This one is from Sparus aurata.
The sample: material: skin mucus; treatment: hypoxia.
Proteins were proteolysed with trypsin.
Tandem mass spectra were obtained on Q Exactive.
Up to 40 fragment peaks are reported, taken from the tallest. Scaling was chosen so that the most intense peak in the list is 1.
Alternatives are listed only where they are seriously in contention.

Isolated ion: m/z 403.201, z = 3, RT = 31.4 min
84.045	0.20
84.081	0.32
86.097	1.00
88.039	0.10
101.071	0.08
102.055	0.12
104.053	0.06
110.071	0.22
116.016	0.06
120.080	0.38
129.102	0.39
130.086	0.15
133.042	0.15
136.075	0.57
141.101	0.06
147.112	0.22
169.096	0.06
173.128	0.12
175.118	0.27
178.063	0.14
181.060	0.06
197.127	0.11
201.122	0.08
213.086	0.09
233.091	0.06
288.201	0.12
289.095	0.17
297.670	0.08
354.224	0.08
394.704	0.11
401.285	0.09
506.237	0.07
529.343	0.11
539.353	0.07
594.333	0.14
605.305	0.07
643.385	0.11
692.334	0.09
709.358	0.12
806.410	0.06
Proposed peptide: C[+57.0215]QLPDGSFRK
Match confidence: 0.99
Other contenders: -
Modifications: carbamidomethylation on C1
Elemental formula: C51H82N16O16S
Monoisotopic mass: 1206.5815 Da
Share of listed intensity explained: 59%
Taxon: Sparus aurata
Measured neutral mass: 1206.581 Da
Peaks accounted for: 147.11 = y1 +K, 594.33 = y5, 297.67 = y5^2, 709.36 = y6 +D, 806.41 = y7 +P, 289.10 = b2 +C[+57.0215]Q, 129.10 = y1-H2O, 130.09 = y1-NH3, 692.33 = y6-NH3, 394.70 = y7-H2O^2, 133.04 = a1, 213.09 = internal-PD, 84.05 = imm Q-NH3, 84.08 = imm K-NH3, 86.10 = imm L/I, 88.04 = imm D, 101.07 = imm Q, 120.08 = imm F